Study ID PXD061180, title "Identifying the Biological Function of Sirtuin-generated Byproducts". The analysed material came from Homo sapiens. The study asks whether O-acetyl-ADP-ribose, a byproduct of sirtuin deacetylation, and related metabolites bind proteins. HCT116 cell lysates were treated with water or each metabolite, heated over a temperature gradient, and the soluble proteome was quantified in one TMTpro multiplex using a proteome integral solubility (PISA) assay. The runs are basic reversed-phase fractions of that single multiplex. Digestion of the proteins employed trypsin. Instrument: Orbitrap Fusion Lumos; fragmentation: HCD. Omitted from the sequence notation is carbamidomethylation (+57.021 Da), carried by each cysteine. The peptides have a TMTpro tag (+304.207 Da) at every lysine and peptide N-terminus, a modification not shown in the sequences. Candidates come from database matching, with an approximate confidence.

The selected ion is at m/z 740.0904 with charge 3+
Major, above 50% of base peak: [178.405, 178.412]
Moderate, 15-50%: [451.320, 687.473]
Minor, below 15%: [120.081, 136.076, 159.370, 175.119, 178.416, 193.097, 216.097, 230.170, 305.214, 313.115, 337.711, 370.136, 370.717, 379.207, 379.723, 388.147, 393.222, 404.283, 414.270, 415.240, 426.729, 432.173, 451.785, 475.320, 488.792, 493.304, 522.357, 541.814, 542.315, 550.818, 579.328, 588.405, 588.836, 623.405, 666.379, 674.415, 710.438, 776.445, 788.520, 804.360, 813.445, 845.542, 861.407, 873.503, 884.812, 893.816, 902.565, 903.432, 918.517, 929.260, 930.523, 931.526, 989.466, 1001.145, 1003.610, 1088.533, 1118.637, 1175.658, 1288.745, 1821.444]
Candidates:
  VAIVTGGTDGIGYSTAK [0.99]
Theoretical neutral mass: 2217.2502 Da
Error: -0.4 ppm
Backbone bonds with an ion: 16 of 16
From protein: Polyprenol dehydrogenase (DHRSX, Q8N5I4)
Peak identities: 136.076: Y immonium, 216.097: int. TGG, 305.214: intact tag, 404.283: b1, 451.320: y1, 475.320: b2, 522.357: y2, 541.814: y8-H2O(2+), 542.315: y8-H2O(2+) 13C, 550.818: y8(2+), 588.405: b3, 623.405: y3, 687.473: b4, 710.438: y4, 788.520: b5, 845.542: b6, 873.503: y5, 902.565: b7, 930.523: y6, 931.526: y6 13C, 1003.610: b8, 1118.637: b9, 1175.658: b10, 1288.745: b11